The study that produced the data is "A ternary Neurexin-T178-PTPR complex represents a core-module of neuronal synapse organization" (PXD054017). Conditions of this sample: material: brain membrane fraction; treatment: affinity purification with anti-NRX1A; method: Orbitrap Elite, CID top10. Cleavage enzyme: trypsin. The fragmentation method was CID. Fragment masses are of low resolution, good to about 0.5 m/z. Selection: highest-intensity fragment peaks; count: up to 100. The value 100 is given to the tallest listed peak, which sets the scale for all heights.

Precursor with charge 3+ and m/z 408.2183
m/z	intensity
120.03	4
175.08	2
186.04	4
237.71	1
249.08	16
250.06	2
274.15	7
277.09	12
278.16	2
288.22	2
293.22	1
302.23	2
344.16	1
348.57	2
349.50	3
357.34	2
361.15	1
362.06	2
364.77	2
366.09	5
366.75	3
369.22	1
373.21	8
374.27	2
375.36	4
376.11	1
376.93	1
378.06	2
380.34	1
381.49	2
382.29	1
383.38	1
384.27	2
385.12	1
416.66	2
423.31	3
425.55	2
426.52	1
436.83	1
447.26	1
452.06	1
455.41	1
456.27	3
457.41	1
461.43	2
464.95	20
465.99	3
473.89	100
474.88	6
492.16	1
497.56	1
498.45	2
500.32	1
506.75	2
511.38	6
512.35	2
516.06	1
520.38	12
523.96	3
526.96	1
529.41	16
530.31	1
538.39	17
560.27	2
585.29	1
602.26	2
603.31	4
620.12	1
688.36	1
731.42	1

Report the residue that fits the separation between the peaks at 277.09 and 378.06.
That is a gap of 100.97, so it matches threonine (T) (residue mass 101.05).

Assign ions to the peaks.
175.08 y1 +R; 274.15 y2 +V; 373.21 y3 +V; 603.31 y5 +ET; 423.31 y7++ +NK; 473.89 y8++ +T; 538.39 y9++ +E; 277.09 b2 +FE; 378.06 b3 +T; 375.36 b6++ +NKE; 456.27 y4-H2O; 464.95 y8-H2O++; 529.41 y9-H2O++; 249.08 a2; 374.27 y3 M+1; 457.41 y4-H2O M+1

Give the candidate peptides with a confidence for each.
#1 FETNKETVVR, 0.99

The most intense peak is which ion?
The signal at m/z 473.89 is annotated y8++: the last 8 residues (TNKETVVR), charge 2+.

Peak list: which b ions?
b2, b3 and b6.

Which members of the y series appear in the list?
y1, y2, y3, y5, y7, y8 and y9.

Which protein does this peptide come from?
Nesprin-1 (Syne1, Q6ZWR6, Mus musculus), residues 1343 to 1352 (not unique: other genes encoding it, 3).